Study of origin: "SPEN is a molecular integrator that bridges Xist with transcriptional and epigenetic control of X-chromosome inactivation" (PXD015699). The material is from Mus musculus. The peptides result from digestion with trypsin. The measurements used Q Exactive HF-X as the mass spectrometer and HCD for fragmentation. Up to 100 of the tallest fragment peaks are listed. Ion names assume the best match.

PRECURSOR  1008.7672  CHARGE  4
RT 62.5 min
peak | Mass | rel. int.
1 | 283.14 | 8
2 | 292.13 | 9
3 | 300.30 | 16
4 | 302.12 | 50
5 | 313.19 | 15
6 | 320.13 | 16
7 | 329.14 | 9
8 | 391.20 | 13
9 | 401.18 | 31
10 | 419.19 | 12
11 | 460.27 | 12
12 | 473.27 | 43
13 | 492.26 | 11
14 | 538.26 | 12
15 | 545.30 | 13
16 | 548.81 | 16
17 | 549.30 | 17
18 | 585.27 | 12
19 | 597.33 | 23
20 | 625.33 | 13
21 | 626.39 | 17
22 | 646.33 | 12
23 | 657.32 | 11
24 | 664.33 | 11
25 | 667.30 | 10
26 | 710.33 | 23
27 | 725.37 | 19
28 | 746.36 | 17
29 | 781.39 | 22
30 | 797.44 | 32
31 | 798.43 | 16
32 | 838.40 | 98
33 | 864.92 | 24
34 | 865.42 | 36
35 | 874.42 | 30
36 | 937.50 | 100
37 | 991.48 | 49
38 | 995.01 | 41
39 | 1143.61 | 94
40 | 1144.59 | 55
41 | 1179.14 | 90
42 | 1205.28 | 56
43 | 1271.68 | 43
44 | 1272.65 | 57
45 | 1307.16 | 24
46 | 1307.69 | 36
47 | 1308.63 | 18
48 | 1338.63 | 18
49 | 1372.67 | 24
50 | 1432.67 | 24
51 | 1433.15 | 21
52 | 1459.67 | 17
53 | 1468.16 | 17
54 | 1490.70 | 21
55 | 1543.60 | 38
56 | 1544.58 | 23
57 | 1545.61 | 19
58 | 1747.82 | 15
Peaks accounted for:
mz,ion
460.27,y4+
597.33,y5+
797.44,y7+
937.50,y16++
625.33,y16+++
995.01,y17++
1143.61,y20++
1179.14,y21++
1271.68,y23++
1205.28,y33+++
320.13,b3+
419.19,b4+
710.33,b13++
1490.70,b14+
838.40,b16++
302.12,b3-H2O+
401.18,b4-H2O+
1144.59,b11-H2O+
864.92,b17-H2O++
865.42,b17-NH3++
292.13,a3+
391.20,a4+
329.14,internal EAQ
First choice: MSTVSQSLKEAQEANAAILADHRQGQEEIVSLHAEIK 90%
Chemical formula: C170H283N51O60S; Intensity explained: 55%; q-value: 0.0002; Source protein: Uveal autoantigen with coiled-coil domains and ankyrin repeats (Uaca, Q8CGB3); Residues: 934-970; Measured neutral mass: 4031.040 Da; Stretches of unproven order: M1-T3, S5-E13, N15-A16, I18-A20, H22-V30, S31-L32, A34-K37